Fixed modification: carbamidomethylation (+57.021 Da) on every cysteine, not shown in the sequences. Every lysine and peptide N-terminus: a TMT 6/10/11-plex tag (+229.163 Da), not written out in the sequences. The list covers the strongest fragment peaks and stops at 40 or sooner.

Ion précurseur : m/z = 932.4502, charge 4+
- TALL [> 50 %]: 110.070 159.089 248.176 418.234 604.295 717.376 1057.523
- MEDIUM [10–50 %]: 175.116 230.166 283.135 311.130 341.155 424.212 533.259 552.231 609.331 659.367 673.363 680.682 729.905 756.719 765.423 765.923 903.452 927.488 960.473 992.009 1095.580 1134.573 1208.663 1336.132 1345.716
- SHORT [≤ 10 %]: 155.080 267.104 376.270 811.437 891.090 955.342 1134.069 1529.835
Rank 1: Q(-nh3)GAALASVGQLHLAWHEGLDQCDPGWLADGSVR (0.25) or QGAALASVGQ(-nh3)LHLAWHEGLDQCDPGWLADGSVR (0.10) or other (0.65)
Annotation for the first candidate:
| m/z | ion |
|---|---|
| 175.12 | y1 |
| 418.23 | y4 |
| 533.26 | y5 |
| 604.30 | y6 |
| 717.38 | y7 |
| 903.45 | y8 |
| 960.47 | y9 |
| 1057.52 | y10 |
| 811.44 | b7 |
| 1095.58 | b10 |
| 1208.66 | b11 |
| 1345.72 | b12 |
| 673.36 | b12++ |
| 729.91 | b13++ |
| 1529.84 | b14 |
| 765.42 | b14++ |
| 1134.07 | b20++ |
| 155.08 | PG internal |
| 267.10 | HE internal |
| 341.16 | PGW internal |
| 110.07 | imm. H |
| 159.09 | imm. W |
| 230.17 | tag ion |
| 765.92 | b14++ M+1 |
| 1134.57 | b20++ M+1 |

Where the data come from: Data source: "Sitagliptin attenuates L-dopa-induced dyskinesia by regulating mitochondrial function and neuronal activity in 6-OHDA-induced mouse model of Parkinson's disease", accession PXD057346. This sample is of Mus musculus origin. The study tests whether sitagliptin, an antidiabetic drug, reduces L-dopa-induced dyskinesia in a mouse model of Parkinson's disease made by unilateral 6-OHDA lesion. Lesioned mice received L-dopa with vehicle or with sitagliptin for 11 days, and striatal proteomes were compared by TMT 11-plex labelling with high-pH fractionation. Recorded for this sample: run type: fraction series; material: striatum; mixed conditions: vehicle + L-dopa and sitagliptin + L-dopa; fraction: fraction 07. Enzyme: trypsin. MS2 spectra: HCD, acquired on Orbitrap Exploris 240.